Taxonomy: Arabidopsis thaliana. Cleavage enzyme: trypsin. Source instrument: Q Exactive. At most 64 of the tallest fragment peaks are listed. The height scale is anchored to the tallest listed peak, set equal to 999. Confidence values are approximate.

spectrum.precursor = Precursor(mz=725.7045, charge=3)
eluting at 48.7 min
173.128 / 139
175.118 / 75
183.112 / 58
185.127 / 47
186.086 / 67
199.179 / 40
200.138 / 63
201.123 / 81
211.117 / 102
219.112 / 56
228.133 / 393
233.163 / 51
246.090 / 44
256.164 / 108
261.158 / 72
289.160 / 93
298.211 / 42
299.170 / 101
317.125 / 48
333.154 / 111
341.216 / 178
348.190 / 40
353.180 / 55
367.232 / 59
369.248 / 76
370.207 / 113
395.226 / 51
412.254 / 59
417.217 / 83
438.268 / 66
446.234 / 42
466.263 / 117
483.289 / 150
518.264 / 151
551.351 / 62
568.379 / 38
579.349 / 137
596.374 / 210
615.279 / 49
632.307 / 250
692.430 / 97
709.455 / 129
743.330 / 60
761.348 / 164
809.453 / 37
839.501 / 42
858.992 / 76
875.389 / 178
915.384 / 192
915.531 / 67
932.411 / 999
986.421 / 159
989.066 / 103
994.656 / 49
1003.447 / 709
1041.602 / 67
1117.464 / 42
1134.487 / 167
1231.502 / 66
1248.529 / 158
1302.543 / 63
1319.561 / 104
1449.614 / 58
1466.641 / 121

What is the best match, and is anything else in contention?
1) LNLAALIFANMAGNENTQNR - 98%

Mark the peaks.
y1 = 175.118, LA internal = 185.127, AN internal = 186.086, a2 = 200.138, FA internal = 219.112, b2 = 228.133, IF-CO internal = 233.163, NM internal = 246.090, LAA internal = 256.164, IF internal = 261.158, y2 = 289.160, ALI internal = 298.211, NLA internal = 299.170, ANM internal = 317.125, FAN internal = 333.154, b3 = 341.216, LAAL internal = 369.248, NLAA internal = 370.207, b4-NH3 = 395.226, b4 = 412.254, y3 = 417.217, IFAN internal = 446.234, b5-NH3 = 466.263, b5 = 483.289, y4 = 518.264, a6 = 568.379, b6-NH3 = 579.349, b6 = 596.374, y5-NH3 = 615.279, y5 = 632.307, b7-NH3 = 692.430, b7 = 709.455, y6 = 761.348, b8-NH3 = 839.501, y7 = 875.389, y8-NH3 = 915.384, y8 = 932.411, y9-NH3 = 986.421, y9 = 1003.447, b10 = 1041.602, y10-NH3 = 1117.464, y10 = 1134.487, y11-NH3 = 1231.502, y11 = 1248.529, y12-NH3 = 1302.543, y12 = 1319.561, y13-NH3 = 1449.614, y13 = 1466.641

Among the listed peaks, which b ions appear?
b2, b3, b4, b5, b6, b7 and b10.

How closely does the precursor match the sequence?
Error +0.7 ppm vs. calculated m/z 725.7040.

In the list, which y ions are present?
y1, y2, y3, y4, y5, y6, y7, y8, y9, y10, y11, y12 and y13.

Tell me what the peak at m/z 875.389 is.
The peak at m/z 875.389 is assigned to y7, which represents the last 7 residues (NENTQNR), charge 1+.